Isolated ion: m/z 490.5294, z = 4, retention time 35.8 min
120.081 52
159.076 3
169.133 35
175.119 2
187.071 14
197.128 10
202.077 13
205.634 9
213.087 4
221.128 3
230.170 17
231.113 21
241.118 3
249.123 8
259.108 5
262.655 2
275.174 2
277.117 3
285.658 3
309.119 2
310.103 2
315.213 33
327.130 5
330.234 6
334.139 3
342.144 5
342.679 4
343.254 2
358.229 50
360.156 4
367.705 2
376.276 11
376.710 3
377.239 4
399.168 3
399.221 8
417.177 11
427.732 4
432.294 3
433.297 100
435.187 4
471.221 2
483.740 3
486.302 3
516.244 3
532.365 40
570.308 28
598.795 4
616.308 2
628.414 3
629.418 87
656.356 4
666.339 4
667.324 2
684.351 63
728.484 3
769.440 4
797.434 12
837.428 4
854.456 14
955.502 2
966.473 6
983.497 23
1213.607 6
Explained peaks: 376.276 [y1 +K(tmt)], 433.297 [y2 +G], 532.365 [y3 +V], 629.418 [y4 +P], 315.213 [y4++], 728.484 [y5 +V], 358.229 [b1 +(tmt)-Q], 570.308 [b3 +PD], 684.351 [b4 +N], 797.434 [b5 +L], 854.456 [b6 +G], 983.497 [b7 +E], 666.339 [b4-H2O], 667.324 [b4-NH3], 837.428 [b6-NH3], 966.473 [b7-NH3], 1213.607 [b9-H2O], 330.234 [a1], 656.356 [a4], 769.440 [a5], 955.502 [a7], 159.076 [GE-CO internal], 169.133 [VP-CO internal], 187.071 [GE internal], 197.128 [VP internal], 213.087 [PD internal], 221.128 [FT-CO internal], 231.113 [FT-H2O internal], 249.123 [FT internal], 259.108 [EF-H2O internal], 277.117 [EF internal], 327.130 [PDN internal], 334.139 [GEF internal], 435.187 [GEFT internal], 120.081 [imm F], 230.170 [cleaved tag]
Top hit: (tmt)-QPDNLGEFTVPVGK(tmt) (99%)
Modifications: a TMT 6/10/11-plex tag on the N-terminus and a TMT 6/10/11-plex tag on K14 | Molecular formula: C83[13C]8H145N19[15N]2O26 | Error: +0.3 ppm | Share of listed intensity explained: 86% | Cleavages seen: 11 of 13 | Neutral mass: 1958.088 Da | Stretches of unproven order: P2-D3, F8-T9

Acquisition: Species sampled: Chryseobacterium sp. P567. Proteins were proteolysed with trypsin. For these measurements the instrument was Orbitrap Exploris 480 and fragmentation was done by HCD.